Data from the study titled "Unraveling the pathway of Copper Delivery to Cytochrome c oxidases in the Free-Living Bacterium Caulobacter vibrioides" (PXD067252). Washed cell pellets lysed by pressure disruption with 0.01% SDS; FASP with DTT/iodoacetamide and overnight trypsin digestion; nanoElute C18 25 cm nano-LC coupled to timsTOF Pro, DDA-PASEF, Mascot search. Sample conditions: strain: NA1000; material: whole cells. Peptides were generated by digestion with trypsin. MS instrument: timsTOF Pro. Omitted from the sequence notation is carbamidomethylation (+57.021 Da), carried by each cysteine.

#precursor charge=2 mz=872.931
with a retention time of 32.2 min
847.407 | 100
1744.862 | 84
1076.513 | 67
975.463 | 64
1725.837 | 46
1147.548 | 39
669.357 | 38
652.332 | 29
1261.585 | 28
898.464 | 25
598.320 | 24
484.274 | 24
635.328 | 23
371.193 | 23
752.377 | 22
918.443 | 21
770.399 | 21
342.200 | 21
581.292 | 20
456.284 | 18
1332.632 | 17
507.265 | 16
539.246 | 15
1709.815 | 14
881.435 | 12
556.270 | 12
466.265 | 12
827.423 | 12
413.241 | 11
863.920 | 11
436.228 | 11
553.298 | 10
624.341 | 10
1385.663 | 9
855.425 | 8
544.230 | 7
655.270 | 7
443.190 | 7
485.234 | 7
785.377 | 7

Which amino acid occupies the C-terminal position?
R (arginine).

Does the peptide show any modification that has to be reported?
Nope.

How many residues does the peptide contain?
Its length is 17 residues.

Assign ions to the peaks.
436.23 is y_3 +FNR, 507.27 is y_4 +A, 635.33 is y_5 +Q, 847.41 is y_7 +PD, 918.44 is y_8 +A, 975.46 is y_9 +G, 1076.51 is y_10 +T, 1147.55 is y_11 +A, 1261.59 is y_12 +N, 1332.63 is y_13 +A, 342.20 is b_3 +LLD, 413.24 is b_4 +A, 484.27 is b_5 +A, 598.32 is b_6 +N, 669.36 is b_7 +A, 770.40 is b_8 +T, 827.42 is b_9 +G, 898.46 is b_10 +A, 1385.66 is y_14-H2O, 466.27 is b_5-H2O, 581.29 is b_6-NH3, 652.33 is b_7-NH3, 881.44 is b_10-NH3, 456.28 is a_5, 863.92 is p-H2O++, 1744.86 is p, 371.19 is LDAA internal

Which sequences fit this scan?
LLDAANATGAPDQAFNR 99%

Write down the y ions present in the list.
y3, y4, y5, y7, y8, y9, y10, y11, y12 and y13.